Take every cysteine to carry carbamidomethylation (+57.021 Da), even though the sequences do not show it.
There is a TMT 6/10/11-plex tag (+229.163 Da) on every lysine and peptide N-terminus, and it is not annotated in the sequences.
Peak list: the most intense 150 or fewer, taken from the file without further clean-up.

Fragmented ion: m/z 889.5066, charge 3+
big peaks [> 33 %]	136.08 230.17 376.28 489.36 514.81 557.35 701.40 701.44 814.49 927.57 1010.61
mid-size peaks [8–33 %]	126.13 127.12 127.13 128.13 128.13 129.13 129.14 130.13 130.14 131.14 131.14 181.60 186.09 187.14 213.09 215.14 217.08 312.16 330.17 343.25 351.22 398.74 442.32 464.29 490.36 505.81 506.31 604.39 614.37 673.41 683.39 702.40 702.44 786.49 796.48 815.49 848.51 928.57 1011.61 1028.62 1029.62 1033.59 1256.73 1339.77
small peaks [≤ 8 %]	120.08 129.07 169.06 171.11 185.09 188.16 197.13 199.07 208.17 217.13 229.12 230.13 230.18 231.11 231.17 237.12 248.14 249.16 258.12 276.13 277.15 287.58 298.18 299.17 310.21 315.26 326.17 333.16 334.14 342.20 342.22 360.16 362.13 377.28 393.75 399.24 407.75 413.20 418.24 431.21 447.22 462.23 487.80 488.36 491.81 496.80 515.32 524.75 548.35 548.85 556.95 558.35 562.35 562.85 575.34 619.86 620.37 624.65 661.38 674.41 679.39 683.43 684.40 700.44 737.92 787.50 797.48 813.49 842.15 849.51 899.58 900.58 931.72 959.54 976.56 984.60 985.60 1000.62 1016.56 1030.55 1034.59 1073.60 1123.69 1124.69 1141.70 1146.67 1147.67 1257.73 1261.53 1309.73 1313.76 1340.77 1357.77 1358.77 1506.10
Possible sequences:
1. LVDGSLLTLDTYLGQFPDIK, confident, 99%
PTMs: only the fixed ones | Chemical formula: C118[13C]8H202N24[15N]2O36 | Theoretical neutral mass: 2665.4984 Da | Mass error: -0.2 ppm | Bond coverage: 19 of 19 | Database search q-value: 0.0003 | Protein: Amphiphysin (Amph, O08838) | Location: 113-132 | Neutral mass: 2665.498 Da | Residues the ladder does not order: none
Interpreted peaks:
120.08 → imm. F
126.13 → reporter ion
127.12 → reporter ion
127.13 → reporter ion
128.13 → reporter ion
128.13 → reporter ion
129.13 → reporter ion
129.14 → reporter ion
130.13 → reporter ion
130.14 → reporter ion
131.14 → reporter ion
131.14 → reporter ion
136.08 → imm. Y
171.11 → int LG
185.09 → int PD-CO
186.09 → int GQ
187.14 → int LT-CO
197.13 → int LT-H2O
199.07 → int DT-H2O
213.09 → int PD
215.14 → int LT
217.08 → int DT
229.12 → int LD
230.17 → whole tag
231.17 → whole tag iso1
248.14 → int QF-CO
249.16 → int YL-CO
276.13 → int QF
277.15 → int YL
299.17 → int LGQ
312.16 → int TLD-H2O
315.26 → a1
326.17 → int PDI
330.17 → int TLD
333.16 → int GQF
342.22 → y4-H2O 2+
343.25 → b1
351.22 → y4 2+
360.16 → int FPD
376.28 → y1
377.28 → y1 iso1
431.21 → int TLDT
442.32 → b2
462.23 → int YLGQ
489.36 → y2
490.36 → y2 iso1
557.35 → b3
558.35 → b3 iso1
604.39 → y3
614.37 → b4
673.41 → a5
674.41 → a5 iso1
683.39 → b5-H2O
683.43 → y4-H2O
684.40 → b5-H2O iso1
701.40 → b5
701.44 → y4
702.40 → b5 iso1
702.44 → y4 iso1
786.49 → a6
787.50 → a6 iso1
796.48 → b6-H2O
797.48 → b6-H2O iso1
814.49 → b6
815.49 → b6 iso1
848.51 → y5
849.51 → y5 iso1
899.58 → a7
900.58 → a7 iso1
927.57 → b7
928.57 → b7 iso1
959.54 → y6-NH3
976.56 → y6
1000.62 → a8
1010.61 → b8-H2O
1011.61 → b8-H2O iso1
1016.56 → y7-NH3
1028.62 → b8
1029.62 → b8 iso1
1033.59 → y7
1034.59 → y7 iso1
1123.69 → b9-H2O
1124.69 → b9-H2O iso1
1141.70 → b9
1146.67 → y8
1147.67 → y8 iso1
1256.73 → b10
1257.73 → b10 iso1
1309.73 → y9
1339.77 → b11-H2O
1340.77 → b11-H2O iso1
1357.77 → b11
1358.77 → b11 iso1

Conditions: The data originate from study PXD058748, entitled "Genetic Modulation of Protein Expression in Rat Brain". The sample under study is from Rattus norvegicus. Conditions of this sample: material: whole brain. Proteolysis: trypsin. Data were collected with HCD fragmentation on Orbitrap Fusion.